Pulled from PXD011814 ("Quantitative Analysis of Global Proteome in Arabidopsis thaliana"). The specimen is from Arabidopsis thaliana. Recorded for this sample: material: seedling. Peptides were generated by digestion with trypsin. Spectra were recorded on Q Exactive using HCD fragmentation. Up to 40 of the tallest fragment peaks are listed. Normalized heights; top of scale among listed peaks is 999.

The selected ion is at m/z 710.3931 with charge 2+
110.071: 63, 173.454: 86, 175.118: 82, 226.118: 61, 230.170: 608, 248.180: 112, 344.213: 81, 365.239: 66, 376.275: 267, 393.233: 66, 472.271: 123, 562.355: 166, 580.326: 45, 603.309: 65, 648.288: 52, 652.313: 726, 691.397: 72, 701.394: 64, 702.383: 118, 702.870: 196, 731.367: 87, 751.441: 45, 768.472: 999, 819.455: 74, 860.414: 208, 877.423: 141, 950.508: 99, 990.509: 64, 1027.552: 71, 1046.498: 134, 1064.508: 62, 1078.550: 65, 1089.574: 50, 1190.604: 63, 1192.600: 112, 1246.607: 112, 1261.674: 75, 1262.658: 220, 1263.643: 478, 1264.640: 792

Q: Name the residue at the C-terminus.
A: Arginine, written R.

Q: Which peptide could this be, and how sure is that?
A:
* (+229.16)-YGSDPQLVVGR: 99%

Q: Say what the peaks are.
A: y1+ (175.118), y7+ (768.472), y10+ (1027.552), b1+ (393.233), b4+ (652.313), b6+ (877.423), b7+ (990.509), b8+ (1089.574), y7-NH3+ (751.441), a1+ (365.239), whole tag (230.170)
Probably mixed in: (+229.16)-NQMQEWK(+229.16) (2+, m/z 711.39): y1+ (376.275), b2+ (472.271), y2+ (562.355), b3+ (603.309), y3+ (691.397), b4+ (731.367), y4+ (819.455), b5+ (860.414), y6+ (1078.550)